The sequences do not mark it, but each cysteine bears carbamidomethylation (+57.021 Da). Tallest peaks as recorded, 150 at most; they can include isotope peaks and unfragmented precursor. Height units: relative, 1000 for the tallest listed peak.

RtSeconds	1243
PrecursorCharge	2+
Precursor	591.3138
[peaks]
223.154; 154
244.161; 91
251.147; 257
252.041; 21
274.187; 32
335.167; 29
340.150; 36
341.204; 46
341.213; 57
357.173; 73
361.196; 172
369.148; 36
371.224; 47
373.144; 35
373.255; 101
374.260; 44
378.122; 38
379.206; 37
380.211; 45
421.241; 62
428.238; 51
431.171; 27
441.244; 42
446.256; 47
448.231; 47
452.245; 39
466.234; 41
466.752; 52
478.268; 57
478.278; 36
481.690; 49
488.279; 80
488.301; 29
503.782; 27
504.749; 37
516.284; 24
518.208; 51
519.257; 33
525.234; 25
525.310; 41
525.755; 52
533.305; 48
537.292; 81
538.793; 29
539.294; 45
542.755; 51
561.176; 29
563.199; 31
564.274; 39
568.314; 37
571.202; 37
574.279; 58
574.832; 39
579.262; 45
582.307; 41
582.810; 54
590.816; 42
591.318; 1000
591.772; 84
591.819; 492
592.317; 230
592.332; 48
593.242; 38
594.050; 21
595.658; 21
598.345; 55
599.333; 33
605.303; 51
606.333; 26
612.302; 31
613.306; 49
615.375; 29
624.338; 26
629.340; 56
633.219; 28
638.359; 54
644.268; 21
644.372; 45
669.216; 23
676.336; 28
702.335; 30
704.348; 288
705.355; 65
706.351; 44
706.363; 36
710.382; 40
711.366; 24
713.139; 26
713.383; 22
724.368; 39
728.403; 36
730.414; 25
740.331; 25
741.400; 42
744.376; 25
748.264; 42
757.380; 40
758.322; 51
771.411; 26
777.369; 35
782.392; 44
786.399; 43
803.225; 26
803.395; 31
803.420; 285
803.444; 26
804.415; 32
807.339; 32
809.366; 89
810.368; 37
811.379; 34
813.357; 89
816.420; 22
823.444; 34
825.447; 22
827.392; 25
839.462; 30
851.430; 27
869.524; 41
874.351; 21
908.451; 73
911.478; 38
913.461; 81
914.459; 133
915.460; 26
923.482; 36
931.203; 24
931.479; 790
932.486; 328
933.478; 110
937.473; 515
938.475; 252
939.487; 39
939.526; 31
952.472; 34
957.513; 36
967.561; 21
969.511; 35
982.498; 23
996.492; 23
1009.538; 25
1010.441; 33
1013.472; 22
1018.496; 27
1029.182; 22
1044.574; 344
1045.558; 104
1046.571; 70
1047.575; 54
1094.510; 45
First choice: HLQVSEDVVR
Confidence in the match: confident
Modified residues: none | Formula: C50H84N16O17 | Bond coverage: 7 of 9 | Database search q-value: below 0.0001 | Species: Homo sapiens | Neutral mass: 1180.613 Da
Identified fragments: {"931.479": "y8", "1044.574": "y9", "932.486": "y8 13C", "704.348": "y6", "803.420": "y7", "251.147": "b2", "361.196": "b3-H2O", "223.154": "a2", "914.459": "y8-NH3", "373.255": "y3", "809.366": "b7", "913.461": "y8-H2O", "488.279": "y4", "908.451": "b8", "705.355": "y6 13C", "341.213": "int(LQV)", "582.810": "precursor-NH3(2+)", "374.260": "y3 13C", "786.399": "y7-NH3", "466.234": "y8(2+)", "582.307": "precursor-H2O(2+)", "379.206": "b3", "810.368": "b7 13C", "706.363": "y6 13C2", "478.278": "b4", "811.379": "b7 13C2", "274.187": "y2", "676.336": "b6-H2O", "431.171": "int(VSED)", "915.460": "y8-NH3 13C"}

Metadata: The biological material was derived from Homo sapiens. Sample conditions: material: esophagogastric junction tissue. The sample was digested using trypsin. Run on autoflex.